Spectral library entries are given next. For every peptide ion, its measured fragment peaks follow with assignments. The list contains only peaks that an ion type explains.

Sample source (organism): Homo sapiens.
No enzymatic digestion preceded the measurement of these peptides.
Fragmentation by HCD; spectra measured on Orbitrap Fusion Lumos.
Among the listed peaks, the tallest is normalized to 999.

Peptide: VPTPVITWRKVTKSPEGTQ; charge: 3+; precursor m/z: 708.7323
#1 1013.059, 194 y18²⁺
#2 1004.551, 25 y18-NH3²⁺
#3 981.044, 24 b18-NH3²⁺
#4 964.533, 346 y17²⁺
#5 955.534, 30 y17-H2O²⁺
#6 914.009, 999 y16²⁺
#7 905.503, 99 y16-NH3²⁺
#8 905.005, 47 y16-H2O²⁺
#9 865.484, 86 y15²⁺
#10 847.417, 33 y8
#11 815.949, 156 y14²⁺
#12 759.406, 75 y13²⁺
#13 675.709, 180 y18³⁺
#14 643.355, 52 y17³⁺
#15 618.273, 61 y6
#16 609.675, 291 y16³⁺
#17 531.240, 89 y5
#18 298.176, 106 b3
#19 199.108, 173 internal PT
#20 197.128, 157 b2
#21 171.113, 129 internal PT-CO
#22 169.133, 134 a2
#23 147.076, 79 y1
#24 130.050, 24 y1-NH3
Reliability: very strong, 99%